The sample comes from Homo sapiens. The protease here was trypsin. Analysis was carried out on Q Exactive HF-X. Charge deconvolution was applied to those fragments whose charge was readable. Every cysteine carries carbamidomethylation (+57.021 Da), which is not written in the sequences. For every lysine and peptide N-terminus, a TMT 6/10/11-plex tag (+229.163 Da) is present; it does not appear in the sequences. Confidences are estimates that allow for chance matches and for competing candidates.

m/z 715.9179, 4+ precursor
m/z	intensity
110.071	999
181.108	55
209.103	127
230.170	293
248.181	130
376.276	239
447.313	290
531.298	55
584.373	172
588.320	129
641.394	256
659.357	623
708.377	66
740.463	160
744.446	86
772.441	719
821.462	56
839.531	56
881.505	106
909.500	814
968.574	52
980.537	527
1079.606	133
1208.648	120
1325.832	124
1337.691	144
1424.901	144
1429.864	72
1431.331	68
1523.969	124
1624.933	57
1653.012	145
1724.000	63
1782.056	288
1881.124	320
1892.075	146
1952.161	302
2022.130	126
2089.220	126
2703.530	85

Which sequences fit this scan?
ATEGAIHAVEEVVKEVVGHAK (secure)

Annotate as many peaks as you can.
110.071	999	imm. H
181.108	55	int(HA-CO)
209.103	127	int(HA)
230.170	293	whole tag
248.181	130	unknown
376.276	239	y1
447.313	290	y2
531.298	55	b3
584.373	172	y3
588.320	129	b4
641.394	256	y4
659.357	623	b5
708.377	66	unknown
740.463	160	y5
744.446	86	a6
772.441	719	b6
821.462	56	unknown
839.531	56	y6
881.505	106	a7
909.500	814	b7
968.574	52	y7
980.537	527	b8
1079.606	133	b9
1208.648	120	b10
1325.832	124	y8
1337.691	144	b11
1424.901	144	y9
1429.864	72	unknown
1431.331	68	unknown
1523.969	124	y10
1624.933	57	unknown
1653.012	145	y11
1724.000	63	unknown
1782.056	288	y12
1881.124	320	y13
1892.075	146	unknown
1952.161	302	y14
2022.130	126	b15
2089.220	126	y15
2703.530	85	unknown

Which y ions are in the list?
y1, y2, y3, y4, y5, y6, y7, y8, y9, y10, y11, y12, y13, y14 and y15.

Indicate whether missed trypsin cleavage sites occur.
Yes: after K14 (1 in all).

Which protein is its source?
Protein FAM25A (FAM25A, B3EWG3), residues 20 to 40.